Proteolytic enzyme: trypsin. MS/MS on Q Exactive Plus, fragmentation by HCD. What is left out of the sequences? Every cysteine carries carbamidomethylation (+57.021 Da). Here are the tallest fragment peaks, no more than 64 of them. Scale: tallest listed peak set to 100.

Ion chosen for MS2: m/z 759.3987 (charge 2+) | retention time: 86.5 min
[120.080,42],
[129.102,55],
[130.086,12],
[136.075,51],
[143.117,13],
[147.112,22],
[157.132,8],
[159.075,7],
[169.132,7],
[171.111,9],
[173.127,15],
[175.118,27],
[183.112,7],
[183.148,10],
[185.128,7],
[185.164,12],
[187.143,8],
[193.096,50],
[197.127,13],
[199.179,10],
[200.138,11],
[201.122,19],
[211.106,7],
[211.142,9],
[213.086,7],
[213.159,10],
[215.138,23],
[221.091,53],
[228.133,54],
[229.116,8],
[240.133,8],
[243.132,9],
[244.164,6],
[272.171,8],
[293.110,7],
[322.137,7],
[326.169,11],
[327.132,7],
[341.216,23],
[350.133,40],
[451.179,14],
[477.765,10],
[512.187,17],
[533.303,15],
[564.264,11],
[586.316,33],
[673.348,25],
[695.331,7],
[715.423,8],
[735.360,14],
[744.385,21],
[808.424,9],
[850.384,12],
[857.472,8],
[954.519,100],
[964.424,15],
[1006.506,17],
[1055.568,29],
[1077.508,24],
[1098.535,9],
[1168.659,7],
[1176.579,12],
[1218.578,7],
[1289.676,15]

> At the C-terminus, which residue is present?
Lysine (K).

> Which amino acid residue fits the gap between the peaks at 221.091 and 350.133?
The match is glutamate (E): gap 129.042, residue mass 129.043.

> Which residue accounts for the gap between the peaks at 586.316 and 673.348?
Gap: 87.032 | Match: serine (S) | Residue mass: 87.032

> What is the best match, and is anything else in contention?
  GYEITPLASPNDIK (99%)

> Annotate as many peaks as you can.
y1-H2O at 129.102; y1-NH3 at 130.086; imm Y at 136.075; y1 at 147.112; int(LA-CO) at 157.132; int(AS) at 159.075; int(PL-CO) at 183.148; int(LA) at 185.128; int(IT-CO) at 187.143; a2 at 193.096; int(IT-H2O) at 197.127; int(DI-CO) at 201.122; int(PL) at 211.142; int(IT) at 215.138; b2 at 221.091; int(DI) at 229.116; int(EI) at 243.132; int(YE) at 293.110; a3 at 322.137; b3 at 350.133; y9++ at 477.765; b5 at 564.264; y5 at 586.316; y6 at 673.348; y7 at 744.385; y8 at 857.472; y9 at 954.519; y10 at 1055.568; y11 at 1168.659

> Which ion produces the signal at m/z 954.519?
Ion y9 is the peak at m/z 954.519: the last 9 residues (PLASPNDIK), charge 1+.

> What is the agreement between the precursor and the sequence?
A theoretical m/z of 759.3959 puts the error at +3.6 ppm.